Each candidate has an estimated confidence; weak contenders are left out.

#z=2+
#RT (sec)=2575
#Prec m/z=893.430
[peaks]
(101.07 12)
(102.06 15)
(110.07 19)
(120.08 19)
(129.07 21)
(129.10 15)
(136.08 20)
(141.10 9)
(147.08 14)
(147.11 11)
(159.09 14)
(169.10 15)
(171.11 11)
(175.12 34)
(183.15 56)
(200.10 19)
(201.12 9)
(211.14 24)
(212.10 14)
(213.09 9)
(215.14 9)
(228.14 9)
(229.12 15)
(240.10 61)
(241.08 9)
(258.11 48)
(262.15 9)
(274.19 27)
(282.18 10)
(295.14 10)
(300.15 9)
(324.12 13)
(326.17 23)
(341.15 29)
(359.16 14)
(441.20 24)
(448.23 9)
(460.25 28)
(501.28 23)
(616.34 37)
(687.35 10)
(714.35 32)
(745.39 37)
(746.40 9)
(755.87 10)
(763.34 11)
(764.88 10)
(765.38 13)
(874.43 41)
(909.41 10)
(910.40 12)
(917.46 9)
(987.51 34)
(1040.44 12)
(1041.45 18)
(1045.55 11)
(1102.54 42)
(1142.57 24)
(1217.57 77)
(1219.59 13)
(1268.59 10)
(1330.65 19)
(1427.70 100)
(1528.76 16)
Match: EQTPIDDLEEGVGEVR
Confidence: high, 99%
Monoisotopic mass: 1784.8428 Da; Explained intensity: 66%; Bond coverage: 12 of 15; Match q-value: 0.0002; Observed mass: 1784.845 Da
What each peak is:
ion	m/z
y13	1427.70
y11	1217.57
b2-H2O	240.10
internal PI-CO	183.15
b2	258.11
y10	1102.54
y8	874.43
y6	616.34
y7	745.39
y1	175.12
y9	987.51
y13++	714.35
b3-H2O	341.15
y4	460.25
y2	274.19
internal PIDD	441.20
internal PI	211.14
internal PID	326.17
y12	1330.65
y14	1528.76
internal ID	229.12
a1	102.06
b3	359.16
y14++ isotope	765.38
imm. Q	101.07
y14++	764.88
y14-H2O++	755.87
internal ID-CO	201.12
b2-NH3	241.08

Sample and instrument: The protease used was trypsin. Spectrometer: Q Exactive.